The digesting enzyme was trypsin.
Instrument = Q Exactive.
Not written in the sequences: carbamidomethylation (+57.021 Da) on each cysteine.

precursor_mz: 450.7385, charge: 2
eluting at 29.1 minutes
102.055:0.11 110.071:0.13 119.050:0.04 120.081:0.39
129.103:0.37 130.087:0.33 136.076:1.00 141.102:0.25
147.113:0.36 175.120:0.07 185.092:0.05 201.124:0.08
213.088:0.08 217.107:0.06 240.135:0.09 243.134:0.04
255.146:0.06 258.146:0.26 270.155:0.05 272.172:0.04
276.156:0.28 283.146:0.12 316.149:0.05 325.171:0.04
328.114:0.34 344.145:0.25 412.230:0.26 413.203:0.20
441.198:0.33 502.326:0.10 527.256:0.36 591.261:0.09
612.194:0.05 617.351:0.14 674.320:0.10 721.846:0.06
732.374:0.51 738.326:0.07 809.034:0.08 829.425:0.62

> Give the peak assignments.
| m/z | ion |
|---|---|
| 102.055 | immonium E |
| 129.103 | y1-H2O |
| 130.087 | y1-NH3 |
| 141.102 | a2 |
| 147.113 | y1 |
| 258.146 | y2-H2O |
| 276.156 | y2 |
| 328.114 | internal PDD |
| 344.145 | internal DDL |
| 441.198 | internal PDDL |
| 502.326 | y4 |
| 617.351 | y5 |
| 732.374 | y6 |
| 829.425 | y7 |

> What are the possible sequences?
  APDDLIEK	0.99

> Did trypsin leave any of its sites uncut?
No, none.

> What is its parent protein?
PilZ domain-containing protein (FUT82_13145, A0A0B7GVR4, Treponema phagedenis), residues 126 to 133; it is shared, with other genes numbering 2.

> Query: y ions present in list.
y1, y2, y4, y5, y6 and y7.

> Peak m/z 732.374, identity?
At m/z 732.374 the ion is y6, which denotes the last 6 residues (DDLIEK), charge 1+.